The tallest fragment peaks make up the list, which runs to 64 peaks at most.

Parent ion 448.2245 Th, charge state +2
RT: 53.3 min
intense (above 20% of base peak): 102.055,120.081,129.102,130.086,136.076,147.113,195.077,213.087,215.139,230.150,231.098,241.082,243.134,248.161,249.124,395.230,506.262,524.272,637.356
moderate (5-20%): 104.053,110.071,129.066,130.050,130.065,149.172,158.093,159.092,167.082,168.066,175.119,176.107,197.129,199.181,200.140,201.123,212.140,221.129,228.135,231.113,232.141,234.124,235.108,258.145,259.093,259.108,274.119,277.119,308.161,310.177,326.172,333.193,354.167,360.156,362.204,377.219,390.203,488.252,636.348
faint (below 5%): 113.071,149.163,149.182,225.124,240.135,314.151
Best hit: EEIEFTK
Estimated confidence: moderate
Next best: EELEFTK - very low
The I/L forms fit the peaks equally well.
Precursor neutral mass: 894.434 Da
Labelled peaks (first sequence):
a1+: 102.06
imm. F: 120.08
y1-H2O+: 129.10
y1-NH3+: 130.09
y1+: 147.11
internal-EI-CO: 215.14
internal-FT-CO: 221.13
internal-EI-H2O: 225.12
y2-H2O+: 230.15
a2+: 231.10
internal-FT-H2O: 231.11
b2-H2O+: 241.08
internal-EI: 243.13
y2+: 248.16
internal-FT: 249.12
b2+: 259.09
internal-EF-H2O: 259.11
internal-EF: 277.12
y5-H2O++: 310.18
b3-H2O+: 354.17
y3-H2O+: 377.22
internal-IEF: 390.20
y3+: 395.23
y4-H2O+: 506.26
y4+: 524.27
y5+: 637.36

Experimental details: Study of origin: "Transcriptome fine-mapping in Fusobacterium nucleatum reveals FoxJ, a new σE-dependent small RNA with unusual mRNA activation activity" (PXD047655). Sample source (organism): Fusobacterium nucleatum subsp. nucleatum ATCC 23726. Conditions of this sample: strain: ATCC 23726; material: cells; genome: NZ_CP028109.1. Digestion of the proteins employed trypsin. Acquired on Orbitrap Fusion with HCD.